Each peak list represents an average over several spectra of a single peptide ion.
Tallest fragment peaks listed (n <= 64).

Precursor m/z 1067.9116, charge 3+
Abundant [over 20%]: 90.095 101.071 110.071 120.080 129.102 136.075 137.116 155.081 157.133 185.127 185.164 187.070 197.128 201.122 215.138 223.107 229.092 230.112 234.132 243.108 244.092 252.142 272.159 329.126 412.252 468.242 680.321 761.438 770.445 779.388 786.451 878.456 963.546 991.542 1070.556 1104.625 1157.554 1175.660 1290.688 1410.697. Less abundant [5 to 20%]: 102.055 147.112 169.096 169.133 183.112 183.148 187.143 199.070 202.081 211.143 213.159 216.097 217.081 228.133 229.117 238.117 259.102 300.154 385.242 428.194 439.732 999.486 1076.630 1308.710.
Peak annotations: y14 (1410.697) | y1 (185.127) | F immonium (120.080) | y3 (412.252) | b6 (680.321) | b8 (878.456) | b9 (991.542) | b4 (468.242) | Q immonium (101.071) | b7 (779.388) | b12 (1290.688) | y11 (1157.554) | b10 (1104.625) | internal GTA (230.112) | b11 (1175.660) | a9 (963.546) | b2-H2O (169.096) | a10 (1076.630) | internal LAD (300.154) | b8++ (439.732) | y9 (999.486)
Proposed sequence: VSR(+10)DPDVVLLADKLFLPGVGTAQAAMDQVR(+10)
How sure: 90%
PTMs: a heavy SILAC label on R3 and a heavy SILAC label on R30 | Elemental formula: C128[13C]12H233N31[15N]8O43S | Calculated monoisotopic mass: 3200.7131 Da | Intensity explained: 40% | Backbone bonds with an ion: 13 of 29 | Taxon: Escherichia coli

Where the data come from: The sample analysed here came from Escherichia coli. Fragmentation: HCD.